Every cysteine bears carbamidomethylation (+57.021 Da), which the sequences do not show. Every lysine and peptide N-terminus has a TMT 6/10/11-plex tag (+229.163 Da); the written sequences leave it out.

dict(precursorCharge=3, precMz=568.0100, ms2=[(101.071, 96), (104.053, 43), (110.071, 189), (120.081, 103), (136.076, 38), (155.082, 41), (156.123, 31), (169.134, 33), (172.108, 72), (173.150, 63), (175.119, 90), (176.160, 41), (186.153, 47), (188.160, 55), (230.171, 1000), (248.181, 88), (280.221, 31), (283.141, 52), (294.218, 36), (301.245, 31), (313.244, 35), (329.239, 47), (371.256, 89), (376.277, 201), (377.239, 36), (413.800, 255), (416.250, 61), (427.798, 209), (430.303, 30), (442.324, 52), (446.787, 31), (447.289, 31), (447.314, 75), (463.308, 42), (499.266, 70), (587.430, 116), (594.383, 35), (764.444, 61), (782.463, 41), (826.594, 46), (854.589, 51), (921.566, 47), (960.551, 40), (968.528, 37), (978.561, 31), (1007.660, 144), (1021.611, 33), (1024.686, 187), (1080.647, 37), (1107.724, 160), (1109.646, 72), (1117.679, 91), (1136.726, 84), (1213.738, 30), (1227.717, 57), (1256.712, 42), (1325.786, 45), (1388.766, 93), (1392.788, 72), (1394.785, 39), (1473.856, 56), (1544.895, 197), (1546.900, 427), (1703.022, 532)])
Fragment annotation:
- y(1) +K, 376.277
- y(2) +A, 447.314
- y(3) +F, 594.383
- y(5) +TS, 782.463
- y(7) +GE, 968.528
- y(8) +K, 1325.786
- b(1) +F, 377.239
- b(5), 1021.611
- F immonium, 120.081
- cleaved tag, 230.171
Suggested sequence: FKGETSFAK
Chance of being right: 0.90
Could also be: none
Elemental formula: C71[13C]12H131N14[15N]3O20; Calculated monoisotopic mass: 1701.0070 Da; Matched intensity: 25%; Bonds covered: 7 of 8; Taxon: Homo sapiens; Precursor neutral mass: 1701.008 Da; Stretches of unproven order: G3-E4

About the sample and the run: Sample: Homo sapiens. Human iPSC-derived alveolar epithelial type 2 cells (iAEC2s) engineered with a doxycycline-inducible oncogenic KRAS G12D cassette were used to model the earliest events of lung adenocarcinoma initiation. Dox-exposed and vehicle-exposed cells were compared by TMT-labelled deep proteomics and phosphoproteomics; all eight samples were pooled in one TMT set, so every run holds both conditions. Experimental condition: strain: iPSC line with NKX2-1 GFP and SFTPC tdTomato reporters; material: iPSC-derived alveolar epithelial type 2 cells; genotype: doxycycline-inducible KRAS G12D in AAVS1; extract: whole proteome; tmt mix: doxycycline vs vehicle. The digesting enzyme was trypsin. Measurements were performed with Q Exactive HF-X as the instrument. Processing: isotope clusters collapsed and converted to charge 1; other peaks left as measured.